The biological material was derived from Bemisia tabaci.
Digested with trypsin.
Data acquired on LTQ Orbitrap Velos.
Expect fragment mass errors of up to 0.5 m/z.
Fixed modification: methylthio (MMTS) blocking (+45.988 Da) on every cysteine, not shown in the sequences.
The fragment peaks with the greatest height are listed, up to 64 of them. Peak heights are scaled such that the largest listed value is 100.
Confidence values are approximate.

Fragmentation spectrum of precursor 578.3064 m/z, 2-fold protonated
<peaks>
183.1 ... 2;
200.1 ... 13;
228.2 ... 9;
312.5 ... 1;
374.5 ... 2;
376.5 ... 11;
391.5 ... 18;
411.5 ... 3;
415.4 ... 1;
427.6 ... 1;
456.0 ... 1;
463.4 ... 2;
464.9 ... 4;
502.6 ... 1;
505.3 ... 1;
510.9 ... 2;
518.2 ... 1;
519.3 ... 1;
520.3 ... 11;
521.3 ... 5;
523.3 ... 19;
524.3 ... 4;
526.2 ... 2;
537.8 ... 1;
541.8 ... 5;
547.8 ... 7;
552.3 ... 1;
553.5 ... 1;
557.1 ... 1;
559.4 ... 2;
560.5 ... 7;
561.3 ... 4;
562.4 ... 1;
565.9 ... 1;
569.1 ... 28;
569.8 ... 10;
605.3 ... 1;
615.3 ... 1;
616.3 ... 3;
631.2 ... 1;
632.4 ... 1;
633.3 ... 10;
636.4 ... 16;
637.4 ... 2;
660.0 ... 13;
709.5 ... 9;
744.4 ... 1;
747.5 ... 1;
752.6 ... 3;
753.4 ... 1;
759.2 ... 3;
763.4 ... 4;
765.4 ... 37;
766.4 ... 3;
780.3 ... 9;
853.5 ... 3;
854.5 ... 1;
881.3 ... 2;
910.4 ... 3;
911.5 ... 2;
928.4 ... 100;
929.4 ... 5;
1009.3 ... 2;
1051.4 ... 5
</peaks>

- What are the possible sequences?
  1. NLYELFTQK	99%

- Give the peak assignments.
  a2 (200.1) | b2 (228.2) | y7^2+ (464.9) | b4 (520.3) | y4 (523.3) | y4 isotope (524.3) | precursor-H2O^2+ (569.1) | b5-NH3 (616.3) | b5 (633.3) | y5 (636.4) | y5 isotope (637.4) | b6-NH3 (763.4) | y6 (765.4) | y6 isotope (766.4) | b6 (780.3) | a7 (853.5) | y7 (928.4) | y7 isotope (929.4)

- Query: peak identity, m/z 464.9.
  The signal at m/z 464.9 is annotated y7^2+: the last 7 residues (YELFTQK), charge 2+.

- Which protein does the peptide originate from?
  RRM domain-containing protein (BEMITA_LOCUS9693, A0A9P0AGH0), residues 325 to 333.

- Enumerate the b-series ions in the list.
  b2, b4, b5 and b6.

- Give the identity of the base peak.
  The peak at m/z 928.4 is the ion y7, which here means the last 7 residues (YELFTQK), charge 1+.